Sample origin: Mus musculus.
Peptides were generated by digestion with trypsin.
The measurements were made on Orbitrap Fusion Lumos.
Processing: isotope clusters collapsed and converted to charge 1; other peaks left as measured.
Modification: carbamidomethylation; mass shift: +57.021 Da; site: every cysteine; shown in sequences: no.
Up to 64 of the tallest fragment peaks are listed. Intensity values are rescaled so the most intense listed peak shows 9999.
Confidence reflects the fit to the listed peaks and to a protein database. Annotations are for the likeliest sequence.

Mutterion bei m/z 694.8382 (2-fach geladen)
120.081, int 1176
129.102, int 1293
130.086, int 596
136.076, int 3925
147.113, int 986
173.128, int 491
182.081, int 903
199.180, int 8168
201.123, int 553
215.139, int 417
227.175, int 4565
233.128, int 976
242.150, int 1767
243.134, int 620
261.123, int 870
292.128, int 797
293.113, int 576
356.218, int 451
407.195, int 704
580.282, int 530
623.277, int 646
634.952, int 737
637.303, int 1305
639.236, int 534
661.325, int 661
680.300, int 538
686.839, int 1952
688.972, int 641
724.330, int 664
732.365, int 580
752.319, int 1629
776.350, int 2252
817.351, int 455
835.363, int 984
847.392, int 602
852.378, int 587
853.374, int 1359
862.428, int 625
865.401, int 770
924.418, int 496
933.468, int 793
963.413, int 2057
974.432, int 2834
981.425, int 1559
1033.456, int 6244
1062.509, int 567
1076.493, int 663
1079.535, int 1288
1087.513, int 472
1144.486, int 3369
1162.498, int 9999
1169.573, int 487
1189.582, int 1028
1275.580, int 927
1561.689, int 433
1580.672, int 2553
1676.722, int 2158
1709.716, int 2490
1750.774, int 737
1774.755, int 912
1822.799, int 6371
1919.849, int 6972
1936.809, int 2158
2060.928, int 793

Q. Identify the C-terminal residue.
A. The residue is tyrosine (Y).

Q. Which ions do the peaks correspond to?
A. 136.08 is imm(Y), 182.08 is y1, 199.18 is a2, 215.14 is internal-LT, 227.18 is b2, 243.13 is internal-LE, 292.13 is y2-H2O, 293.11 is y2-NH3, 356.22 is b3, 661.33 is y5, 732.37 is y6, 847.39 is y7, 865.40 is b8, 1033.46 is y9, 1079.54 is b10, 1144.49 is y10-H2O, 1162.50 is y10, 1189.58 is b11-H2O, 1275.58 is y11

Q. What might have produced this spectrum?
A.
  LLEGEDAHLTQY (confidence 0.99)

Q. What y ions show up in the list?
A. y1, y5, y6, y7, y9, y10 and y11.

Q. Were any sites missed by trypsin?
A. None were missed.